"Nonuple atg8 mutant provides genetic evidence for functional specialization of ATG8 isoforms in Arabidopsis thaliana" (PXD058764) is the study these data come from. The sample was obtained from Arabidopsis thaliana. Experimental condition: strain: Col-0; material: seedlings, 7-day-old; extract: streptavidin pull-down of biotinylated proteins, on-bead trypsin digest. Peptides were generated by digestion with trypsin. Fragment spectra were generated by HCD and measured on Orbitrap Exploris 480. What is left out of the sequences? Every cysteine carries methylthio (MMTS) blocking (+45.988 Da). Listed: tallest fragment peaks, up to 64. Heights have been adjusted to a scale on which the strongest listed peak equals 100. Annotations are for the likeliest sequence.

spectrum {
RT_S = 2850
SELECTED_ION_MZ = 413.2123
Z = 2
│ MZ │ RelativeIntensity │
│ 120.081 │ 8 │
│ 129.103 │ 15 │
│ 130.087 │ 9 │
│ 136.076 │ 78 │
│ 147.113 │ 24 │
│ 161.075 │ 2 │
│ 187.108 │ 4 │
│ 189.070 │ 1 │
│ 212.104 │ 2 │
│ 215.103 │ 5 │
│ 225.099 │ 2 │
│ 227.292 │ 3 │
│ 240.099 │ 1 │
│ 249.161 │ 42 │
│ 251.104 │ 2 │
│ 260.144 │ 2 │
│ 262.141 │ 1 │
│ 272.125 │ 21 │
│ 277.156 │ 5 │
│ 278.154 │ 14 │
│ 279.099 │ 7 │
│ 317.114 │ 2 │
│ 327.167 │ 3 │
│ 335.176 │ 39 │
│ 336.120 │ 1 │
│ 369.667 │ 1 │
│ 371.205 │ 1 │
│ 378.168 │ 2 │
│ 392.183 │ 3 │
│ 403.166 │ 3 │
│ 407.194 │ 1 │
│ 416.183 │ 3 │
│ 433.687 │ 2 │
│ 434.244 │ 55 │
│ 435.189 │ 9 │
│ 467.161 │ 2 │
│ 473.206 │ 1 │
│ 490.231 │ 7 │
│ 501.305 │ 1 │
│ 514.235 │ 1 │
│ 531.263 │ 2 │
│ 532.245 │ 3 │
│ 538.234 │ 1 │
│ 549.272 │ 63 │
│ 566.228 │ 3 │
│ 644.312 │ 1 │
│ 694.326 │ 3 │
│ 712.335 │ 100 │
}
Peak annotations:
* 147.11 = y1
* 278.15 = y2
* 335.18 = y3
* 434.24 = y4
* 549.27 = y5
* 712.34 = y6
* 277.16 = b2
* 392.18 = b3
* 129.10 = y1-18
* 130.09 = y1-17
* 260.14 = y2-18
* 531.26 = y5-18
* 532.25 = y5-17
* 694.33 = y6-18
* 249.16 = a2
* 161.08 = int GM-28
* 187.11 = int DV-28
* 189.07 = int GM
* 215.10 = int DV
* 251.10 = int YD-28
* 272.13 = int DVG
* 279.10 = int YD
* 378.17 = int YDV
* 403.17 = int DVGM
* 435.19 = int YDVG
* 136.08 = immonium Y
Proposed peptide: IYDVGMK
Probability: 0.99
Monoisotopic mass: 824.4102 Da
Explained intensity: 91%
Bonds covered: 6 of 6
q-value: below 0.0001
Observed mass: 824.410 Da
Order not shown by the fragments: none